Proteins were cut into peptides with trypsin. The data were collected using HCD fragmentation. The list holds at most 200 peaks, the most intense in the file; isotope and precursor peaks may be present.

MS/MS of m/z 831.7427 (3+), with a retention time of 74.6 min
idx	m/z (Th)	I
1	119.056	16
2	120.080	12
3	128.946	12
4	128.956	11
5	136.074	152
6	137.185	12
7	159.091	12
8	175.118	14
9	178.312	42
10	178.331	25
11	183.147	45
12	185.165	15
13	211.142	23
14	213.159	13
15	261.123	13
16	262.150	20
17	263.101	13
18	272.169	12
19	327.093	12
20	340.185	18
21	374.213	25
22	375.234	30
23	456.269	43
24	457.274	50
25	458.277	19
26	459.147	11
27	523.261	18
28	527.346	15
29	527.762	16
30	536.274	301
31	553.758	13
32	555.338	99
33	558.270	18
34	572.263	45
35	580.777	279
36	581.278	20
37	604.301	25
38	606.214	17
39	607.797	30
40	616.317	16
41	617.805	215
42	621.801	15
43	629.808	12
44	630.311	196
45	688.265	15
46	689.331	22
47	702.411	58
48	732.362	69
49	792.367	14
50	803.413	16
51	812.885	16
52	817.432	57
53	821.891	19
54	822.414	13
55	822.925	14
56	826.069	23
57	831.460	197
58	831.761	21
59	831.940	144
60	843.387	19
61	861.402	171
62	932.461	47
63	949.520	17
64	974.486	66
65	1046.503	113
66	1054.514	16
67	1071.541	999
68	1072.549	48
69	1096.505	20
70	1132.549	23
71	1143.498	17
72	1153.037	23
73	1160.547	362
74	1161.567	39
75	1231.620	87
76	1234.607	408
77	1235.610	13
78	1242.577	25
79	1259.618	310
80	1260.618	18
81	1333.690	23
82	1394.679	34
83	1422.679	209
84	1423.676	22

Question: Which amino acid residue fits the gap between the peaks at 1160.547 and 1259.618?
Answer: Delta = 99.071; match: valine (V) (residue mass 99.068).

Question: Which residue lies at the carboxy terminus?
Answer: R = arginine.

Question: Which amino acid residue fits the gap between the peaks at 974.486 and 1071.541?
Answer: They sit 97.055 apart, and that matches proline (P) (residue mass 97.053).

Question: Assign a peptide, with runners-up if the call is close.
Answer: RWIVFDDNNVYPIEQNDISR [0.99]

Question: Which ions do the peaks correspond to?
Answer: 175.118 y1 | 262.150 y2 | 375.234 y3 | 604.301 y5 | 732.362 y6 | 861.402 y7 | 974.486 y8 | 1071.541 y9 | 536.274 y9²⁺ | 1234.607 y10 | 617.805 y10²⁺ | 456.269 b3 | 555.338 b4 | 702.411 b5 | 817.432 b6 | 932.461 b7 | 1046.503 b8 | 1160.547 b9 | 580.777 b9²⁺ | 1259.618 b10 | 630.311 b10²⁺ | 1422.679 b11 | 843.387 y7-H2O | 1054.514 y9-NH3 | 527.762 y9-NH3²⁺ | 572.263 b9-NH3²⁺ | 1242.577 b10-NH3 | 621.801 b10-NH3²⁺ | 527.346 a4 | 1132.549 a9 | 1231.620 a10 | 1394.679 a11 | 826.069 prec-NH3³⁺ | 183.147 internal PI-CO | 185.165 internal IV-CO | 211.142 internal PI | 213.159 internal IV | 261.123 internal YP | 263.101 internal FD | 340.185 internal PIE | 459.147 internal DDNN | 120.080 immonium F | 136.074 immonium Y | 159.091 immonium W | 581.278 b9²⁺ M+1 | 1072.549 y9 M+1 | 1235.610 y10 M+1 | 1260.618 b10 M+1 | 1423.676 b11 M+1

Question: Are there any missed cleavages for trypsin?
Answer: The missed-cleavage count is 1, with no cut after R1.

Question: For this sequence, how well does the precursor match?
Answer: Since the calculated m/z is 831.7434, the error works out to -0.9 ppm.